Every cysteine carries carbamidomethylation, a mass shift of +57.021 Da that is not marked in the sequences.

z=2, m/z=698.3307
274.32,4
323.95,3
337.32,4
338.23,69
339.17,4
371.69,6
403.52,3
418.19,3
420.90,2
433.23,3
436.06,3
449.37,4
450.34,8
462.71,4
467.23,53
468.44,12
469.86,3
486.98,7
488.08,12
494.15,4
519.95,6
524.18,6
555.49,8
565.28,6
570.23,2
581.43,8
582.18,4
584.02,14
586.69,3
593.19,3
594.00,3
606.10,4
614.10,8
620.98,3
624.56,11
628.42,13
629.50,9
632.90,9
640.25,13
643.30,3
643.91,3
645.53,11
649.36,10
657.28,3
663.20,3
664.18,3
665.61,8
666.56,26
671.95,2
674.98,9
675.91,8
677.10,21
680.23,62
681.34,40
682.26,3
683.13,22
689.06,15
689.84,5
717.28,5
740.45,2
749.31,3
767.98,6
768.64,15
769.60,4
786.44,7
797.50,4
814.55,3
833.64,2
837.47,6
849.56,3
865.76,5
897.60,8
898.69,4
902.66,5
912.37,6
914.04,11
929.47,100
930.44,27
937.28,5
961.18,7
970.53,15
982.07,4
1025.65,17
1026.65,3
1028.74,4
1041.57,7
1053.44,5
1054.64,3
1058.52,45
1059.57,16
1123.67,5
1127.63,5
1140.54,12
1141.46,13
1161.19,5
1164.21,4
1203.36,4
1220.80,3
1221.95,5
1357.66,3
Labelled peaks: 338.23: y2 | 467.23: y3 | 565.28: y4-NH3 | 628.42: b6 | 786.44: a8 | 797.50: b8-NH3 | 814.55: b8 | 912.37: b9-NH3 | 929.47: b9 | 930.44: b9 isotope | 1025.65: y9 | 1026.65: y9 isotope | 1041.57: b10-NH3 | 1058.52: b10 | 1059.57: b10 isotope | 1140.54: y10
Top candidate: VRDAGESVDEYR
How sure: 0.99
Elemental formula: C57H90N18O23
Theoretical neutral mass: 1394.6426 Da
Error: +3.0 ppm
Matched intensity: 38%
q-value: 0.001
Order not shown by the fragments: V1-R2, A4-E6, S7-V8, Y11-R12

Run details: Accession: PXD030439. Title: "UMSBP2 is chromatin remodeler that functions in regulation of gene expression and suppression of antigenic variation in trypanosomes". Species: Trypanosoma brucei. Sample details: material: cell lysate; treatment: affinity pull-down with TbUMSBP2 bait; extract: high-salt eluate, SDS-PAGE gel band, tryptic digest. Protein cleavage by trypsin. Which instrument and fragmentation? LTQ Orbitrap and CID. Fragment masses are of low resolution, good to about 0.5 m/z.